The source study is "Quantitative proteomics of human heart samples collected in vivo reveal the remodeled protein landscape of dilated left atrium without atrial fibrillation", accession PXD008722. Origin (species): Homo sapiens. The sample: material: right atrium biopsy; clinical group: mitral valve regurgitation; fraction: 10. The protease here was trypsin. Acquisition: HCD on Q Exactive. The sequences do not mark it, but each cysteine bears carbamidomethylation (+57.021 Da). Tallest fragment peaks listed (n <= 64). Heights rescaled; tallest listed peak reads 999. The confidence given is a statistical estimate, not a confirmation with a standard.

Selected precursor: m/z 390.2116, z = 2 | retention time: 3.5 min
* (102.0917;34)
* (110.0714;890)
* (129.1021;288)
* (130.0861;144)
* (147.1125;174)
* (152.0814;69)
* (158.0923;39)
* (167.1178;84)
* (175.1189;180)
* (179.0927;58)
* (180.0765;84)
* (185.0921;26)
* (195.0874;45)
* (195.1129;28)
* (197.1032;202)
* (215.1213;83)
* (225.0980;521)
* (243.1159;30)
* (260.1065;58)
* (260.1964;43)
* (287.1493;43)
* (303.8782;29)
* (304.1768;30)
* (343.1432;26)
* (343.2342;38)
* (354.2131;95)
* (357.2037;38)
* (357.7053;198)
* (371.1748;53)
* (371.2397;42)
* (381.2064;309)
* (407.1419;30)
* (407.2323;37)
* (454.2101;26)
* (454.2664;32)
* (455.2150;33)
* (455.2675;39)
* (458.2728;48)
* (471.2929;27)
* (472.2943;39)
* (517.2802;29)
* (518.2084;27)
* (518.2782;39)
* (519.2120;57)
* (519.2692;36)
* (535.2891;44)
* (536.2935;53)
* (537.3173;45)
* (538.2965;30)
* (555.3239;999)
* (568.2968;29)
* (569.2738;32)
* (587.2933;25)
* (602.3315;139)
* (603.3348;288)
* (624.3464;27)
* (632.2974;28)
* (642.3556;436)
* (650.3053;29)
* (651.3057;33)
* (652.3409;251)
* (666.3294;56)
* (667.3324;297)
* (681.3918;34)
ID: HSPSPVR
Match probability: 99%
PTMs: none
Monoisotopic mass: 778.4086 Da
Precursor error: +0.1 ppm
Source protein: Titin (TTN, Q8WZ42)
Protein's organism: Homo sapiens
Precursor neutral mass: 778.409 Da
Ion assignments:
y1 +R	175.12
y3 +PV	371.24
y4 +S	458.27
y5 +P	555.32
y6 +S	642.36
b2 +HS	225.10
y1-NH3	158.09
y3-NH3	354.21
y5-H2O	537.32
y5-NH3	538.30
y6-H2O	624.35
b6-H2O	587.29
a2	197.10
precursor-H2O 2+	381.21
internal SP	185.09
H immonium	110.07